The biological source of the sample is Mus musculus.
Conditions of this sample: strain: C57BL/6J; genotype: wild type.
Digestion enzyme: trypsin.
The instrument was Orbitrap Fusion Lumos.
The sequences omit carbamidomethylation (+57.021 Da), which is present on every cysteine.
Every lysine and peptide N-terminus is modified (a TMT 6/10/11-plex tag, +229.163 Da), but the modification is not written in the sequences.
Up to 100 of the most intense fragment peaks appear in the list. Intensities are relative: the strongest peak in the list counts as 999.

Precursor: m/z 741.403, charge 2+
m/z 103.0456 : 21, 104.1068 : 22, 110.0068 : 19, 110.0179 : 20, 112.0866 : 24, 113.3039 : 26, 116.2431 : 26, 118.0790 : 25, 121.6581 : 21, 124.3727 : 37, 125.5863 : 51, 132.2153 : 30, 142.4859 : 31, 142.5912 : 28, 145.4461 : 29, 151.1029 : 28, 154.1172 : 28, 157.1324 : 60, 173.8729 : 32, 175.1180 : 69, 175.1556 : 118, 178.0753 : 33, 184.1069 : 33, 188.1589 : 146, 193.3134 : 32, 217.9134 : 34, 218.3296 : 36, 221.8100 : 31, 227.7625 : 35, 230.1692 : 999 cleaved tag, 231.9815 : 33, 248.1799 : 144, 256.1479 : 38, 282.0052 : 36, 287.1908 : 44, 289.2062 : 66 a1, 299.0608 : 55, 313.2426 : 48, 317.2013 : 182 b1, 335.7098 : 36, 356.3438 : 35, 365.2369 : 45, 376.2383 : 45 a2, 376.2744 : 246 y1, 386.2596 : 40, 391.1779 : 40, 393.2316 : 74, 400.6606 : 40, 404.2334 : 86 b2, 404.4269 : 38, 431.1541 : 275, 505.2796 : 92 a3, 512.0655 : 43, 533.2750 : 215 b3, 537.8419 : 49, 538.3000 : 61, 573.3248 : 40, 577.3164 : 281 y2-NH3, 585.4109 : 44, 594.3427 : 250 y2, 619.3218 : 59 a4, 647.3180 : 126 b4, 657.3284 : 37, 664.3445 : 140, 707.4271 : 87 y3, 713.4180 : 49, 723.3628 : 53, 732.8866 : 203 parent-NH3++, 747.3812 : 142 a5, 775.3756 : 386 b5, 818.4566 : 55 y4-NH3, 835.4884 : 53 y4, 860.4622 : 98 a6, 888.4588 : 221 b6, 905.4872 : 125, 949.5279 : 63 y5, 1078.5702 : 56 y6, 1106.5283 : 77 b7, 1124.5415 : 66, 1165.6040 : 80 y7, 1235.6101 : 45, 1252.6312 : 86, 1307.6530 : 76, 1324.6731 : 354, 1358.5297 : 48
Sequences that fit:
- SSENQIW(diox)K, probability 0.90
PTMs: dioxidation on W7 | Formula: C59[13C]8H106N14[15N]2O21 | Monoisotopic mass: 1480.7928 Da | Share of listed intensity explained: 55% | Bond coverage: 7 of 7 | Order not shown by the fragments: none